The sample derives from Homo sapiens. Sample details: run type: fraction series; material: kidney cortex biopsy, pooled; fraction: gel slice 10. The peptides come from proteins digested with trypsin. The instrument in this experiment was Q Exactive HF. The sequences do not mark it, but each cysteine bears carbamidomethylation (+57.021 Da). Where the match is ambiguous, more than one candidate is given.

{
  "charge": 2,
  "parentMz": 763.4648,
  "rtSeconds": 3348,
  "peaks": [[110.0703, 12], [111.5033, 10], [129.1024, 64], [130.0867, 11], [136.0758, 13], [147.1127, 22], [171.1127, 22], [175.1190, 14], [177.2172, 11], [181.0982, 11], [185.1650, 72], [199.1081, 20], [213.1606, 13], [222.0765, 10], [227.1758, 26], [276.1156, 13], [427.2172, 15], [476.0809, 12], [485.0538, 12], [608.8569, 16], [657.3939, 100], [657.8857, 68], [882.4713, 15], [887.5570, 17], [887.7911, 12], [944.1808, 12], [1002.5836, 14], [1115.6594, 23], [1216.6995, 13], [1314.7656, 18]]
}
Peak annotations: 147.1127 [y1 +K], 887.5570 [y8], 1002.5836 [y9 +D], 1115.6594 [y10 +L], 1216.6995 [y11 +T], 608.8569 [y11^2], 657.3939 [y12^2 +P], 213.1606 [b2 +LV], 129.1024 [y1-H2O], 130.0867 [y1-NH3], 185.1650 [a2], 171.1127 [int(PT-CO)], 181.0982 [int(PT-H2O)], 199.1081 [int(PT)], 427.2172 [int(PTLD)]
Peptide: LVPTLDLDKVVSVK
Conf.: 90%
Alternative assignments: n/a
Modified residues: none
Calculated monoisotopic mass: 1524.9127 Da
Precursor error: +1.5 ppm
Explained intensity: 63%
Backbone bonds with an ion: 6 of 13
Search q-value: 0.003
Protein match: Ubiquitin-like modifier-activating enzyme ATG7 (ATG7, O95352)
Precursor neutral mass: 1524.915 Da
Residues the ladder does not order: L1-V2, L7-V13